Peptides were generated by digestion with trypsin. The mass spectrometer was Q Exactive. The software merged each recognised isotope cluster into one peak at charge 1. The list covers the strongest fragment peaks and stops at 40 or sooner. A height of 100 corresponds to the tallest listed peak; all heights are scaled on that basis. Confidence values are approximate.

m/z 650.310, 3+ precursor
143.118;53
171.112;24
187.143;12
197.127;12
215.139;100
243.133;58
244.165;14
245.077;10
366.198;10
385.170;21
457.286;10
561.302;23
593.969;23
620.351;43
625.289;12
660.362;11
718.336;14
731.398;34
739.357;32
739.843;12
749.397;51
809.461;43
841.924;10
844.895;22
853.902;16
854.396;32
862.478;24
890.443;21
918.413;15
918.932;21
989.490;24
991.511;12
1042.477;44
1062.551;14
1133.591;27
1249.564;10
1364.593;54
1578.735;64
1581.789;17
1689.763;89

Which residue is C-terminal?
Lysine (K).

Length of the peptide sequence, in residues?
Its length is 16 residues.

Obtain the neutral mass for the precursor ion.
1947.908 Da = 3 × (m/z − 1.00728).

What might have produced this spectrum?
1. LEQTLDEMEEAVEREK: 0.99

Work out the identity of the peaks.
[(143.118, "int. AV-CO"), (171.112, "int. AV"), (215.139, "a2"), (243.133, "b2"), (245.077, "int. DE"), (561.302, "y4"), (625.289, "y10^2+"), (660.362, "y5"), (731.398, "y6"), (739.357, "y12^2+"), (844.895, "y14-H2O^2+"), (853.902, "y14^2+"), (918.413, "y15^2+"), (989.490, "y8"), (1249.564, "y10"), (1364.593, "y11"), (1578.735, "y13"), (1689.763, "y14-NH3")]